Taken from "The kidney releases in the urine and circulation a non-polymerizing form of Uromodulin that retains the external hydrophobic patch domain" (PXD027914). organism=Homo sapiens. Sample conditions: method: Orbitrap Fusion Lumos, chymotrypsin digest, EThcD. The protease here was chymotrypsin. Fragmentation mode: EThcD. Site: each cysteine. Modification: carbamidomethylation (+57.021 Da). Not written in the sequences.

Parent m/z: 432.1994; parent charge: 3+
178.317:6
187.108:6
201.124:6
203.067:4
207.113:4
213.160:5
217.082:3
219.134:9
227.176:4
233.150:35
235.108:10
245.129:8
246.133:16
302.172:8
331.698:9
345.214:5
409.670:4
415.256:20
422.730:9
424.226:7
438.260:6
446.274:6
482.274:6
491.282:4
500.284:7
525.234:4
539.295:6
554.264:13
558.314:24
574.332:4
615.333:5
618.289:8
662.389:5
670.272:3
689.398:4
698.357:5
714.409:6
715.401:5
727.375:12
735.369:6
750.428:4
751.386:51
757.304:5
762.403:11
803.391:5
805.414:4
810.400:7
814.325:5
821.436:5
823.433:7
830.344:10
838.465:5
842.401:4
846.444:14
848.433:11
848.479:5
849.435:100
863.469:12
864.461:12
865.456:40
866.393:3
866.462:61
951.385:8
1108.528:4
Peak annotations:
830.344	y8
670.272	z6
757.304	z7
814.325	z8
951.385	z9
213.160	b2
345.214	c3
482.274	c4
539.295	c5
727.375	c7
842.401	c8
554.264	c11^2+
Peptide call: LVDHGSTDAGHW, 90%
PTMs: none
Molecular formula: C56H79N17O19
Error: +2.0 ppm
Cleavages seen: 8 of 11
Stretches of unproven order: L1-V2, A9-H11